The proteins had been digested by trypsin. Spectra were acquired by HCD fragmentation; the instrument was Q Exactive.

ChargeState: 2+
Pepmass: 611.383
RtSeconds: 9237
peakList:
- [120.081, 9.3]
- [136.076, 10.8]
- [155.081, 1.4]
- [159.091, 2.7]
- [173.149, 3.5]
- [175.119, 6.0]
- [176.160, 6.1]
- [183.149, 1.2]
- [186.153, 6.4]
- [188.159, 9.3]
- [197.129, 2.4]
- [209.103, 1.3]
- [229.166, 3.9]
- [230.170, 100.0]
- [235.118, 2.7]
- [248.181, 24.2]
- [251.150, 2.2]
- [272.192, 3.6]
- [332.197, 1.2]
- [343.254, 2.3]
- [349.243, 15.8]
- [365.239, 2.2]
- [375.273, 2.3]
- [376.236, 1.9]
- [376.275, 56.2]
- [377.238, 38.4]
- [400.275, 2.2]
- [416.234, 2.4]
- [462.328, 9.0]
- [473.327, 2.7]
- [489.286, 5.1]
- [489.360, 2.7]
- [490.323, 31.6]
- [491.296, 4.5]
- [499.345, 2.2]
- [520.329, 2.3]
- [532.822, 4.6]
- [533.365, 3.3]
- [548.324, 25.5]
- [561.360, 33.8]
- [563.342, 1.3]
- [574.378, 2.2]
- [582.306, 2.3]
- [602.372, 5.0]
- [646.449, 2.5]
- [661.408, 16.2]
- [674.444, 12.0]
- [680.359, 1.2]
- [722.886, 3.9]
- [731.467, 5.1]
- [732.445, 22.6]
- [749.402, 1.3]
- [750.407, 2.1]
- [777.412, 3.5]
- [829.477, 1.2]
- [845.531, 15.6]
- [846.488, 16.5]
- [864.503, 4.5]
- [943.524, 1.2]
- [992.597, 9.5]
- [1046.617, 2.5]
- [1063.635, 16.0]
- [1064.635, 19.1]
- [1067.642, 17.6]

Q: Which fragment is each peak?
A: 230.170 = whole tag, 376.275 = y1, 377.238 = b1, 561.360 = b3, 490.323 = b2, 548.324 = y3, 732.445 = y5, 846.488 = b6, 661.408 = y4, 349.243 = a1, 845.531 = y6, 674.444 = b4, 120.081 = imm. F, 462.328 = a2, 731.467 = b5, 602.372 = precursor-H2O^2, 533.365 = a3, 646.449 = a4

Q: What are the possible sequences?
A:
- (+229.16)-FLALGDK(+229.16) (0.99)

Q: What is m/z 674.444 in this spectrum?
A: For m/z 674.444, the assignment is b4: the first 4 residues (FLAL), charge 1+.

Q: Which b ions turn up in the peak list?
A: b1, b2, b3, b4, b5 and b6.

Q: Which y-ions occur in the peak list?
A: y1, y3, y4, y5 and y6.